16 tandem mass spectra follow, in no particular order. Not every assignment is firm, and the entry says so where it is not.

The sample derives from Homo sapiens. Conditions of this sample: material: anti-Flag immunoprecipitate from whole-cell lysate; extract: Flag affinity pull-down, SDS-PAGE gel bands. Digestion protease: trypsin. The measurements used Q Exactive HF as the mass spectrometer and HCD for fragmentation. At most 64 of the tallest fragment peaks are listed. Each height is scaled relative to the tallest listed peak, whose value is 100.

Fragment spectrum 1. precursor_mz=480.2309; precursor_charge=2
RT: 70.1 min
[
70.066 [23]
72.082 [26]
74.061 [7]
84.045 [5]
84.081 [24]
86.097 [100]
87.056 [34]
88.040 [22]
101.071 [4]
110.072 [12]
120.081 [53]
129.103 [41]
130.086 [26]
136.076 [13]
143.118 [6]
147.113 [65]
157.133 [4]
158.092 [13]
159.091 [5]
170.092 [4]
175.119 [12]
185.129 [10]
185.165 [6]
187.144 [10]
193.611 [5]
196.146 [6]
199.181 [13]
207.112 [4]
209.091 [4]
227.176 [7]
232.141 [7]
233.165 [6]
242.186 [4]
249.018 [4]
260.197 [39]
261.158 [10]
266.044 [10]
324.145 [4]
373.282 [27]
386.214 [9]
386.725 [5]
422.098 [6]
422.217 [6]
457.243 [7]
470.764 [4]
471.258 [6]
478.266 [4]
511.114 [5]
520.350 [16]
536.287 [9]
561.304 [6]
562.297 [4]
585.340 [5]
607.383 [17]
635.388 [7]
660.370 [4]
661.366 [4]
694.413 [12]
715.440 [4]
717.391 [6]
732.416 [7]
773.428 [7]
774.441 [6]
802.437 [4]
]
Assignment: NC[Trioxidation]SSFLIK, 90%
PTMs: trioxidation on C2 | Share of listed intensity explained: 59%
Peak labels: imm. K-NH3 (84.081), imm. L/I (86.097), a1 (87.056), imm. F (120.081), y1-H2O (129.103), y1-NH3 (130.086), y1 (147.113), LI-CO internal (199.181), LI internal (227.176), y2-H2O (242.186), b2-NH3 (249.018), y2 (260.197), b2 (266.044), y3 (373.282), b4-H2O (422.098), y4 (520.350), y5 (607.383), y6 (694.413)

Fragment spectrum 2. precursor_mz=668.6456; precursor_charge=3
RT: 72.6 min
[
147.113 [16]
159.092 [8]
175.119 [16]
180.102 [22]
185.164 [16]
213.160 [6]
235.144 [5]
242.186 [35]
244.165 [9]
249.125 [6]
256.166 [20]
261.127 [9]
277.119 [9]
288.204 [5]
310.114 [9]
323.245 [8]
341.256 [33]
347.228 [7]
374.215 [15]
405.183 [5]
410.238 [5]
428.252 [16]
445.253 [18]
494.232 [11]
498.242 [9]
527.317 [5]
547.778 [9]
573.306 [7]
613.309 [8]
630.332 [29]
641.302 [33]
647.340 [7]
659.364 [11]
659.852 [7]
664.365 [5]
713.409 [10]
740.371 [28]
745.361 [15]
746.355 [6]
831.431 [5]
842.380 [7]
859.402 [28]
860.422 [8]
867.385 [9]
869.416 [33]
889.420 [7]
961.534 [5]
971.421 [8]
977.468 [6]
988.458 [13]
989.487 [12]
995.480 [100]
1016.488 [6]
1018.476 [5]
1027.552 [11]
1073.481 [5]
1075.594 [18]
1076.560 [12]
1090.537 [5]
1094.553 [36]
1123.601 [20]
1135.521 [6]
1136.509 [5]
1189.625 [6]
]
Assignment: [Carbamidomethyl]-HDIAFVEFENDGQAGAAR, 75%
Peak labels: y1 (175.119), b2 (310.114), y4 (374.215), b3-H2O (405.183), y5 (445.253), b4 (494.232), y6 (573.306), y7-NH3 (613.309), y7 (630.332), b5 (641.302), b6 (740.371), y8 (745.361), y9-NH3 (842.380), y9 (859.402), b7 (869.416), y10-NH3 (971.421), y10 (988.458), b8 (1016.488), y11 (1135.521)

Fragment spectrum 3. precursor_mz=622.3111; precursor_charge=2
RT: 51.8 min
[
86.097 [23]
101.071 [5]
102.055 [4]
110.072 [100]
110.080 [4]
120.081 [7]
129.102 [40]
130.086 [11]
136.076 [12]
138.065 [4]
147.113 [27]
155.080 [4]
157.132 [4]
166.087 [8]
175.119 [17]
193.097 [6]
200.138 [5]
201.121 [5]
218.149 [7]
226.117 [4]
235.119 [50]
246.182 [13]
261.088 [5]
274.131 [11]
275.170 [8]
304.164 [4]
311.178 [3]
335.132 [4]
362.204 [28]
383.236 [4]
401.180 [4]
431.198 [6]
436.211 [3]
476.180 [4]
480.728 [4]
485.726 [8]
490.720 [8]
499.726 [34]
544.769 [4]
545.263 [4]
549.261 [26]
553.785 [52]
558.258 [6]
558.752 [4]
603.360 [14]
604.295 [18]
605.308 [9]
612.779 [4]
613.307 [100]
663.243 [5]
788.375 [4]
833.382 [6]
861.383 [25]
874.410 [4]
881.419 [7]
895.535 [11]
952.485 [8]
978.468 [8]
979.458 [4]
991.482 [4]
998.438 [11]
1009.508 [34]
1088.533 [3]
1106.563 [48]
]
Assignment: HPGSFDVVHVK with a sodium ion in place of a proton (+21.982 Da); the site is not settled, 90%
Peak labels: imm. H (110.072), imm. F (120.081), y1-H2O (129.102), y1-NH3 (130.086), y1 (147.113), PG internal (155.080), b2 (235.119), y2 (246.182), b3-H2O (274.131), y3 (383.236), b8++ (431.198), b9-H2O++ (490.720), b9++ (499.726), b10++ (549.261), y10++ (553.785), parent-H2O++ (613.307), b8 (861.383), y8 (952.485), b9 (998.438), y9 (1009.508), y10 (1106.563)

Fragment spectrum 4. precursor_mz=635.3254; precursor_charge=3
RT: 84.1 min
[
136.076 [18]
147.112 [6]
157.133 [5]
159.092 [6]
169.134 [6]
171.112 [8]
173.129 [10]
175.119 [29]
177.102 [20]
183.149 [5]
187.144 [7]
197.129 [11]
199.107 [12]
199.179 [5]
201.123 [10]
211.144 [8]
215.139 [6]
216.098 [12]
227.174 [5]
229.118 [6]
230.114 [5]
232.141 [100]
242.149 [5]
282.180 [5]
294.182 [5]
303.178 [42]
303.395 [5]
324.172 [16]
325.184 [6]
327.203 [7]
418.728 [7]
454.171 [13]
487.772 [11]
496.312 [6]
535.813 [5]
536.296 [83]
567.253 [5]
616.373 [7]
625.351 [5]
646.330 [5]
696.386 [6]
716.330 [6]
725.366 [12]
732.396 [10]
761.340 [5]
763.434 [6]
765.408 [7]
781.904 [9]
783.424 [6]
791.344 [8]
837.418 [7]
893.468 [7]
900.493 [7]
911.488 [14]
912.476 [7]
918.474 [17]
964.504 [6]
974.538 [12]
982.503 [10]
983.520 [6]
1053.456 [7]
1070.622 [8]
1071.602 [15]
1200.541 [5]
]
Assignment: TPAILEASAGAIQNLC[Trioxidation]AGR, 90%
PTMs: trioxidation on C16 | Share of listed intensity explained: 40%
Peak labels: a2 (171.112), y1 (175.119), b2 (199.107), SAG internal (216.098), ASA internal (230.114), y2 (232.141), a3 (242.149), PAI internal (282.180), y3 (303.178), y4 (454.171), b5 (496.312), y5 (567.253), b6 (625.351), b7 (696.386), b8-H2O (765.408), b8 (783.424), b10-H2O (893.468), b10 (911.488), b11-H2O (964.504)

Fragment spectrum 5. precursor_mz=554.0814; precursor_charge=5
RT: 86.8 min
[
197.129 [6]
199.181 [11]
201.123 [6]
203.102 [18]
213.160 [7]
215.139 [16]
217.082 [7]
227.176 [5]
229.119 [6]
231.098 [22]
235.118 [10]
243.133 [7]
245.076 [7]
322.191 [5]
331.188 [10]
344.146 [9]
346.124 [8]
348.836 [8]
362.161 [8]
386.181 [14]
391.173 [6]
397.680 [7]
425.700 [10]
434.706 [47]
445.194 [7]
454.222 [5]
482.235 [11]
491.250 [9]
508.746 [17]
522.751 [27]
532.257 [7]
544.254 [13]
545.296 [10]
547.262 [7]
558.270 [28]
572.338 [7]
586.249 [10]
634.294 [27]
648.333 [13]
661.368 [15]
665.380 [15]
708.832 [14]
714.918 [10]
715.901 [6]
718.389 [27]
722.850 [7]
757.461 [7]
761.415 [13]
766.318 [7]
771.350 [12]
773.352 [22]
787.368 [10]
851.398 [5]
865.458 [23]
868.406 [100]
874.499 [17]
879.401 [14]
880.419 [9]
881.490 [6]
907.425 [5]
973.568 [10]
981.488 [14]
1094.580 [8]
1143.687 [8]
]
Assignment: M[Oxidation]EIVD[Dehydrated]HALHALTDEVIIPHSGWER, 60% or M[Oxidation]E[Dehydrated]IVDHALHALTDEVIIPHSGWER, 25%
Same sequence; the site is what is uncertain.
Peak labels (best match): LT-H2O internal (197.129), II-CO internal (199.181), EV-CO internal (201.123), IV internal (213.160), LT internal (215.139), TD internal (217.082), II internal (227.176), EV internal (229.119), PH internal (235.118), EI internal (243.133), DE internal (245.076), DEV internal (344.146), TDE internal (346.124), b9+++ (348.836), b6++ (362.161), y6++ (386.181), b7++ (397.680), y7-H2O++ (425.700), y7++ (434.706), TDEV internal (445.194), b8++ (454.222), b13+++ (482.235), y8++ (491.250), b9++ (522.751), y4 (547.262), b10++ (558.270), b5 (586.249), y5 (634.294), b13++ (722.850), y6 (771.350), b14++ (787.368), y7 (868.406), b8 (907.425), y8 (981.488), y9 (1094.580)

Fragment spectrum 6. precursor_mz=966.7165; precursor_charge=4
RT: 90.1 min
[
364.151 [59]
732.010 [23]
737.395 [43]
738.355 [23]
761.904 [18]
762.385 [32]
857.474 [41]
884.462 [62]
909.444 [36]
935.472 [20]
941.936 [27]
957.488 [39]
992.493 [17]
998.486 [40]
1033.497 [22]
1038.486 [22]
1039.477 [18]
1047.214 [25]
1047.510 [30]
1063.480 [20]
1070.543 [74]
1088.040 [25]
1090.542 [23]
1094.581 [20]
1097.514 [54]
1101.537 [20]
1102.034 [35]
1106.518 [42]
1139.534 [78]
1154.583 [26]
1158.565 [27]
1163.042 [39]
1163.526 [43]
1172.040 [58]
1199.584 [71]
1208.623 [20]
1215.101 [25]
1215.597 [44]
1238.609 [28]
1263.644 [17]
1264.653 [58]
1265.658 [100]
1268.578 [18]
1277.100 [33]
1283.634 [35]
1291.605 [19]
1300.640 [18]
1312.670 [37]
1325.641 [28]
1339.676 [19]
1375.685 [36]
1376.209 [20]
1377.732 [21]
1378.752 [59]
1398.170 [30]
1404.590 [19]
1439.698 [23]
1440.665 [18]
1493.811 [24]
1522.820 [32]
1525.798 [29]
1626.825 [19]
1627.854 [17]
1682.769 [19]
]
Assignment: SFEMTEFNQALEEIKGQVVENNSVTEFSEEKNR with an M+1 precursor, 75% or SFEMTEFN[Deamidated]QALEEIKGQVVENNSVTEFSEEKNR, 5%
A deamidated peptide is hard to tell from a heavier isotope of the unmodified one.
Peak labels (best match): b3 (364.151), y6 (762.385), y7 (909.444), y18++ (1033.497), y8 (1038.486), y9 (1139.534), y10 (1238.609), y11 (1325.641), y23++ (1339.676), y12 (1439.698), y14 (1682.769)

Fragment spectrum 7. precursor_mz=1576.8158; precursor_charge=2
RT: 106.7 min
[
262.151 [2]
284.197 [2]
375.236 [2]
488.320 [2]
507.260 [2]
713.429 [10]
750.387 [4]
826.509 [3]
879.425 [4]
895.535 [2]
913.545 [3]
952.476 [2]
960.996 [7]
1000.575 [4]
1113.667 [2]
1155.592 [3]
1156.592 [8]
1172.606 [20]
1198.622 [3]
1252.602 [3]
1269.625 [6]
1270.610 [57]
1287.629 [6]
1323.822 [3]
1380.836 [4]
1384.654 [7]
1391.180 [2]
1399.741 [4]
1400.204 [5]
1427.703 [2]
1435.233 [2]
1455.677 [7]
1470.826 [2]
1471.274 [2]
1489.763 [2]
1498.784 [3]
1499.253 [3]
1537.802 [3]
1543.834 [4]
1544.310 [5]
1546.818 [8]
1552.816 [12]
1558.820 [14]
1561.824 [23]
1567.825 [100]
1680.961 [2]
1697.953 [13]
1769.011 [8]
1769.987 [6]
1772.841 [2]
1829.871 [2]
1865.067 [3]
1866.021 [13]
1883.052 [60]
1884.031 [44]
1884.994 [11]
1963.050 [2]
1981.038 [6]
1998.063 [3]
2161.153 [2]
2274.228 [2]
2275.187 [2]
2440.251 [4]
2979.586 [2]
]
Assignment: LVAAPLFELYDNAPGYGPIISSLPQLLSR + a potassium ion in place of a proton (+37.956 Da) (site open), 90%
Peak labels: y2 (262.151), b3 (284.197), y3 (375.236), y4 (488.320), y6 (713.429), y7 (826.509), b8 (879.425), y8-H2O (895.535), y8 (913.545), y9 (1000.575), y10 (1113.667), b10 (1155.592), b11-H2O (1252.602), b11 (1270.610), y12 (1323.822), y13 (1380.836), b12 (1384.654), y25-NH3++ (1391.180), a13 (1427.703), y26++ (1435.233), b13 (1455.677), parent-H2O++ (1567.825), y16-NH3 (1680.961), y16 (1697.953), y17 (1769.011), b16 (1772.841), b17 (1829.871), y18-NH3 (1866.021), y18 (1883.052), y19-NH3 (1981.038), y19 (1998.063), y20 (2161.153), y21 (2274.228), b23 (2440.251)

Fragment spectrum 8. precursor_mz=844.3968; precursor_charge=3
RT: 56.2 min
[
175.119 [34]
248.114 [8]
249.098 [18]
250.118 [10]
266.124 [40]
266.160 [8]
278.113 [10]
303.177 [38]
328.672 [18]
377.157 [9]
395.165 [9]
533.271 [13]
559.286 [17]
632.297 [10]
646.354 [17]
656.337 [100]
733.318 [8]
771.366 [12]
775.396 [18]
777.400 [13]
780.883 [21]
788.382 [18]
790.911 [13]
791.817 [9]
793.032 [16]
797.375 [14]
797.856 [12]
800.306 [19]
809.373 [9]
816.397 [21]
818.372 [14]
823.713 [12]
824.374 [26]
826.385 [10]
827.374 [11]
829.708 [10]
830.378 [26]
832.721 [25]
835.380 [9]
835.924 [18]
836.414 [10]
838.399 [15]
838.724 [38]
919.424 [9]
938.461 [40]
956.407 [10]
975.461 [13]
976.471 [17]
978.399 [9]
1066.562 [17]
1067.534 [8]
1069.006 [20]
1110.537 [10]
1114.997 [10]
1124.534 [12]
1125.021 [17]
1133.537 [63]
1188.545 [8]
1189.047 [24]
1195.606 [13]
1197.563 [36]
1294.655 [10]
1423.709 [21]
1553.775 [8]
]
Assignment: HQEGEIFDTEKEKYEITEQR with a sodium ion in place of a proton (+21.982 Da) (unlocalised), 90%
Peak labels: y1 (175.119), b2-H2O (248.114), b2-NH3 (249.098), b2 (266.124), y2 (303.177), b3-H2O (377.157), b3 (395.165), y4 (533.271), y5 (646.354), b12++ (733.318), y6 (775.396), y12++ (777.400), b13++ (797.375), parent-H2O+++ (838.399), parent-NH3+++ (838.724), y14++ (919.424), y7 (938.461), b8 (978.399), y8 (1066.562), y17++ (1069.006), b18++ (1114.997), y18-H2O++ (1124.534), y18-NH3++ (1125.021), y18++ (1133.537), y19-H2O++ (1188.545), y19-NH3++ (1189.047), y9 (1195.606), y19++ (1197.563), y12 (1553.775)

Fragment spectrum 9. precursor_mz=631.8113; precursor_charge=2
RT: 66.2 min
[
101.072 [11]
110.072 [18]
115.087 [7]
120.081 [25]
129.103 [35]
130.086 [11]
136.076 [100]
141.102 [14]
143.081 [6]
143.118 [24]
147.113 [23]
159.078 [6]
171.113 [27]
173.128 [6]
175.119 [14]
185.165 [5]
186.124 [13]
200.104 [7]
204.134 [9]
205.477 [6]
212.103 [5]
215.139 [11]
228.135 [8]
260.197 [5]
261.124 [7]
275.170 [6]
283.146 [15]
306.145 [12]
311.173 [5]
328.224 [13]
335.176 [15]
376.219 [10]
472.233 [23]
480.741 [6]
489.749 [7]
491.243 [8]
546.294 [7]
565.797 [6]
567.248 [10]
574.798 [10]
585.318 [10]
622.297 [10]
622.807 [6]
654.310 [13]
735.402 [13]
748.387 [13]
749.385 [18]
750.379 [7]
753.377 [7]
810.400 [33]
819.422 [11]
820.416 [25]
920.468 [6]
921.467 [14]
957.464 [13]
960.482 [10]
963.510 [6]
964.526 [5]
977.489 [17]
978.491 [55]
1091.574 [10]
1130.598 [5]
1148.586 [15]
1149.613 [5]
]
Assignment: AAYFGVYDTAKG, 99%
PTMs: none | Share of listed intensity explained: 30% | Peptide ends: one end was not made by the enzyme
Peak labels: a2 (115.087), imm. F (120.081), imm. Y (136.076), b2 (143.081), y2-H2O (186.124), y2 (204.134), y3 (275.170), b3 (306.145), y4 (376.219), y5 (491.243), parent-H2O++ (622.807), y6 (654.310), y7 (753.377), y8 (810.400), y9 (957.464)

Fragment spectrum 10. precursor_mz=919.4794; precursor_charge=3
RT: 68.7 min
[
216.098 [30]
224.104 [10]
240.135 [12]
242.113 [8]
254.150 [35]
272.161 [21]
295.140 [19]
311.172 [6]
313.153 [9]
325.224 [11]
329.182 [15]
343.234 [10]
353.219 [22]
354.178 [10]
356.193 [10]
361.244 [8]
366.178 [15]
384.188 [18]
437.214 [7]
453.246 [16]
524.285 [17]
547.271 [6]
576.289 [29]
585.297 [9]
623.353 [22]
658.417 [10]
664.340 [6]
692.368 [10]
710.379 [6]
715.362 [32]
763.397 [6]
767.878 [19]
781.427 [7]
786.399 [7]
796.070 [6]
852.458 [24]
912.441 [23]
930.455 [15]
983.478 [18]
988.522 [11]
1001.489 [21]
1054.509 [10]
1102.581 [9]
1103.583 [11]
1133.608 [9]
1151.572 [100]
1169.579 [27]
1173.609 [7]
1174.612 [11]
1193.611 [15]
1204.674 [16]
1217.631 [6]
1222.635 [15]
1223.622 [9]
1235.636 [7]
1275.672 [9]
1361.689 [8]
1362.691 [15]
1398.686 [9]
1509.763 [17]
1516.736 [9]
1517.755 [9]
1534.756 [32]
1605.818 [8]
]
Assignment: not identified

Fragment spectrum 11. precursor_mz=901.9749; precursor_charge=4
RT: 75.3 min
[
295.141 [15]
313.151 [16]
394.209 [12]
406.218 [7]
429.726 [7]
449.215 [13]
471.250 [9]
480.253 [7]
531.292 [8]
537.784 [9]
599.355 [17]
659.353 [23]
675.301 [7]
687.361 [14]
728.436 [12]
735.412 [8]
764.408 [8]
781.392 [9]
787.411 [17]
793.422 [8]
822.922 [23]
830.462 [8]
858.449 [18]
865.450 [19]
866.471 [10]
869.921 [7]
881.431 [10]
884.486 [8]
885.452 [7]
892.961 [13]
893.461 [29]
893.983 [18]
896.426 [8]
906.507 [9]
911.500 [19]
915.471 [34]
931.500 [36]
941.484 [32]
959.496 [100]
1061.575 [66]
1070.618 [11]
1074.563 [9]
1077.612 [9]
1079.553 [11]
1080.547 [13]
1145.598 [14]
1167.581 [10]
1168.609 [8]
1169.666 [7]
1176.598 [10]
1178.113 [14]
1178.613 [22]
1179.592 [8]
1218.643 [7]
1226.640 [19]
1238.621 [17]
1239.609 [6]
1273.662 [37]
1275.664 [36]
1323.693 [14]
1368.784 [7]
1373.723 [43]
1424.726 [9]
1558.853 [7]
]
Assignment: RYEPIQATPPPPPLPSQYAQPSQPVTSASLHIH, 90%
PTMs: none | Share of listed intensity explained: 53% | Peptide ends: one end was not made by the enzyme
Peak labels: PSQ-H2O internal (295.141), PSQ internal (313.151), b6++ (394.209), y3 (406.218), b7++ (429.726), b3 (449.215), b8-H2O++ (471.250), b8++ (480.253), y10++ (531.292), PPPPPL internal (599.355), b5 (659.353), y13++ (687.361), y7 (764.408), b6 (787.411), b7 (858.449), y8 (865.450), a8 (931.500), b8-H2O (941.484), b8 (959.496), y10 (1061.575), y22++ (1178.113), y22++ M+1 (1178.613), y23++ (1226.640), y25++ (1323.693), y13 (1373.723)

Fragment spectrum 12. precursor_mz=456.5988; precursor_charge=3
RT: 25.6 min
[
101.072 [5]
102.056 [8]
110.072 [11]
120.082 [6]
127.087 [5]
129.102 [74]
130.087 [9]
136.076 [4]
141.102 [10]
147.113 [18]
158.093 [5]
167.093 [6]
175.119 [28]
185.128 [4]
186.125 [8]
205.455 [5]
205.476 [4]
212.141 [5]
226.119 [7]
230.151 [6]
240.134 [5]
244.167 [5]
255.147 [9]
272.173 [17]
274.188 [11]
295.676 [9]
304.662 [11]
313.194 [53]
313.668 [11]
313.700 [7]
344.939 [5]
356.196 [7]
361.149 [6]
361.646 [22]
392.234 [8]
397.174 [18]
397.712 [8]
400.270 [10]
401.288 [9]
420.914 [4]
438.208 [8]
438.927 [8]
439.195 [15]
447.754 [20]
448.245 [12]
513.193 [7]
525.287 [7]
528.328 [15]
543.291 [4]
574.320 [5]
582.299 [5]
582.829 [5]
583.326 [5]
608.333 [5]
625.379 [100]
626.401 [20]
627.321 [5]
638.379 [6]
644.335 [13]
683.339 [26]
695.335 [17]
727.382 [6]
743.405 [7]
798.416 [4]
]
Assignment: not identified

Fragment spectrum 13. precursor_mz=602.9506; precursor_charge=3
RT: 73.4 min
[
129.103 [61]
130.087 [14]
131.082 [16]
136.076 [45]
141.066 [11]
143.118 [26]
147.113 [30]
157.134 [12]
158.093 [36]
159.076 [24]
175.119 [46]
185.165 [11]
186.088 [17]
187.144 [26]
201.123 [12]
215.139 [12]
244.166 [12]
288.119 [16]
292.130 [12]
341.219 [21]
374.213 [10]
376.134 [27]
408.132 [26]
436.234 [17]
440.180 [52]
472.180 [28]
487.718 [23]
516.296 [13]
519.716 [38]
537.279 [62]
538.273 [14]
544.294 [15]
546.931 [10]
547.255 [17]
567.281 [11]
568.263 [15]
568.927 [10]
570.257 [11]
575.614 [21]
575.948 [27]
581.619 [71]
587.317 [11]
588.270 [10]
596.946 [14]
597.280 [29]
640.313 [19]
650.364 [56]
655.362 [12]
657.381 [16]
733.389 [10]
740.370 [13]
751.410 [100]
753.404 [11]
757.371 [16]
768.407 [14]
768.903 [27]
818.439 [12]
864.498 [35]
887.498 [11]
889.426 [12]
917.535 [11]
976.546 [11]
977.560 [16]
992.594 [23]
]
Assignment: NASEM[Oxidation]IDKLTLTFNR with a calcium ion in place of two protons (+37.947 Da); the site is not settled, 90%
Peak labels: a2 (158.093), y1 (175.119), b2 (186.088), y3 (436.234), b8++ (472.180), b9-H2O++ (519.716), y4 (537.279), parent-CH4SO+++ (581.619), parent-H2O+++ (596.946), parent-NH3+++ (597.280), y5 (650.364), y6 (751.410), y7 (864.498), y8 (992.594)

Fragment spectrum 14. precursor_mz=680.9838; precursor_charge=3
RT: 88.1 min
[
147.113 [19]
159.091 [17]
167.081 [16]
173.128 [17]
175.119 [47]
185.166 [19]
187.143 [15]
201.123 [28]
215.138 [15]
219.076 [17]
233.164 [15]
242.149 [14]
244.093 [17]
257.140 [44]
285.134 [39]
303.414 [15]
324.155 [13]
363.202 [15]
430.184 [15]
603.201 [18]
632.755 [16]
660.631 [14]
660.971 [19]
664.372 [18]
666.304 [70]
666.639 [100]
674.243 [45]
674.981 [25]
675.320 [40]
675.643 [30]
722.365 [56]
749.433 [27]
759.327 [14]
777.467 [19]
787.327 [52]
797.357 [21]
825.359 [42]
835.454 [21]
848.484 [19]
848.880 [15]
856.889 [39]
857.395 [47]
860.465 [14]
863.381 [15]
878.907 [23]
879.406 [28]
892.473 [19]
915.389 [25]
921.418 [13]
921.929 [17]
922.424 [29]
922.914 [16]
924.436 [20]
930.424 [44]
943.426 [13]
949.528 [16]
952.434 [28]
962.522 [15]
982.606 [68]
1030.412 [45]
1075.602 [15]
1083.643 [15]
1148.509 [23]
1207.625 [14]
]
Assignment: not identified

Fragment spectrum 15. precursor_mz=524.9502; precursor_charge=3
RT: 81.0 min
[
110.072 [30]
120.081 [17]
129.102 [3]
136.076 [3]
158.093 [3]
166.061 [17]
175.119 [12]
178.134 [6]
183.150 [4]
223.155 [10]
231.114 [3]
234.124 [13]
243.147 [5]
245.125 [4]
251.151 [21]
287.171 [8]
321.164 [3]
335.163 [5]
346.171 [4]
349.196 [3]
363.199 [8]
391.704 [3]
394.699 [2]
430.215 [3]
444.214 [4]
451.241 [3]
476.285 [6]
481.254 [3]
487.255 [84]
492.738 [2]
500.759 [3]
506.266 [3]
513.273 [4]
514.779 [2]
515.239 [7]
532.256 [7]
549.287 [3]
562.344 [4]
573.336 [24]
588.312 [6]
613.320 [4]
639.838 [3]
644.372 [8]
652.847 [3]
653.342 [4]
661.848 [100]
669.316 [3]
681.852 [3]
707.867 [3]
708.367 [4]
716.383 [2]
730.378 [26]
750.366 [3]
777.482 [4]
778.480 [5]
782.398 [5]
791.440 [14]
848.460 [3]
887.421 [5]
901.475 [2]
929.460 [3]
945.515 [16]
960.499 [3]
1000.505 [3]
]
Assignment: no peptide assigned

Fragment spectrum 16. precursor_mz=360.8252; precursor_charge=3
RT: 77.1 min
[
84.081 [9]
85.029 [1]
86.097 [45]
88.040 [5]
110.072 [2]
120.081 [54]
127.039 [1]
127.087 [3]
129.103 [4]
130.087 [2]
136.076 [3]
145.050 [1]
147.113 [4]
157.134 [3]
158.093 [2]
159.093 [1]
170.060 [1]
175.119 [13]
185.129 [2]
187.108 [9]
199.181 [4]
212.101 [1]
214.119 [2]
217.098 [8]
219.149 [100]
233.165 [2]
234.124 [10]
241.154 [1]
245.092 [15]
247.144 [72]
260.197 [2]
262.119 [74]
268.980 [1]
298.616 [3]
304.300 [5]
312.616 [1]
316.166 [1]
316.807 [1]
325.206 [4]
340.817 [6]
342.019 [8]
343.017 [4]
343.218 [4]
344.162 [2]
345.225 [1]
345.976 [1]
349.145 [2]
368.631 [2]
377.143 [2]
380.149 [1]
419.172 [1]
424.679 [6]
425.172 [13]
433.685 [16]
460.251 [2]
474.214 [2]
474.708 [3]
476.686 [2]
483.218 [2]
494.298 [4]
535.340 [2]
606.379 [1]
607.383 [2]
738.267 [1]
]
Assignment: DVIEEYFK with a calcium ion in place of two protons (+37.947 Da) (unlocalised), 55%
Peak labels: imm. K-NH3 (84.081), imm. L/I (86.097), a1 (88.040), imm. F (120.081), y1-H2O (129.103), y1-NH3 (130.087), imm. Y (136.076), y1 (147.113), a2 (187.108), y5-NH3++ (368.631), y5++ (377.143), y6-H2O++ (424.679), y6-NH3++ (425.172), y6++ (433.685), y7-H2O++ (474.214), y7-NH3++ (474.708), y7++ (483.218)